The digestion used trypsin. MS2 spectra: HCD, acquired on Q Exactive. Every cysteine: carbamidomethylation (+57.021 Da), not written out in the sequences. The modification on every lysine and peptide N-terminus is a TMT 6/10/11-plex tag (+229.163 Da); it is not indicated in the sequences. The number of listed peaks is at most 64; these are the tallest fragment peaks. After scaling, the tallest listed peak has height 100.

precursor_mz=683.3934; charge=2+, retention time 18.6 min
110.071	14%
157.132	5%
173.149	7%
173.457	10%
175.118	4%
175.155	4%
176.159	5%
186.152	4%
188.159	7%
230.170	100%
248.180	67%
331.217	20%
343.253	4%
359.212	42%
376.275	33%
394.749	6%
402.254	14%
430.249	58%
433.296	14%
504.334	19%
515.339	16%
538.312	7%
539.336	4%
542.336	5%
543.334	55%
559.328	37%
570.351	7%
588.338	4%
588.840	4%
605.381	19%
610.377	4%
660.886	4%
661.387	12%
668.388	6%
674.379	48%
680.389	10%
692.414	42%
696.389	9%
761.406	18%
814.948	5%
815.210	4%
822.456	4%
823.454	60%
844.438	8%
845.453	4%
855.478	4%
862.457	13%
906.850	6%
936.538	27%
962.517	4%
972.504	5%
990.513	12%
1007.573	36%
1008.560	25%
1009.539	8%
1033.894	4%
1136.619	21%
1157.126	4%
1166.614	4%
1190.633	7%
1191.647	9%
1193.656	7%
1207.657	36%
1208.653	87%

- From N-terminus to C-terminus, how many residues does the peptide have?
  Peptide length = 8 residues.

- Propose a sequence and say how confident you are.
  EAIMSTQK 99%

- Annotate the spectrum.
  230.170 → intact tag
331.217 → a1
359.212 → b1
376.275 → y1
402.254 → a2
430.249 → b2
504.334 → y2
515.339 → a3
543.334 → b3
605.381 → y3
674.379 → b4
692.414 → y4
761.406 → b5
823.454 → y5
844.438 → b6-H2O
862.457 → b6
936.538 → y6
962.517 → a7
972.504 → b7-H2O
990.513 → b7
1007.573 → y7

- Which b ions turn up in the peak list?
  b1, b2, b3, b4, b5, b6 and b7.

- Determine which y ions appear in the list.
  y1, y2, y3, y4, y5, y6 and y7.

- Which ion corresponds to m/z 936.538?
  Identity of m/z 936.538: y6 - the last 6 residues (IMSTQK), charge 1+.

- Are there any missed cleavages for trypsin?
  There are none.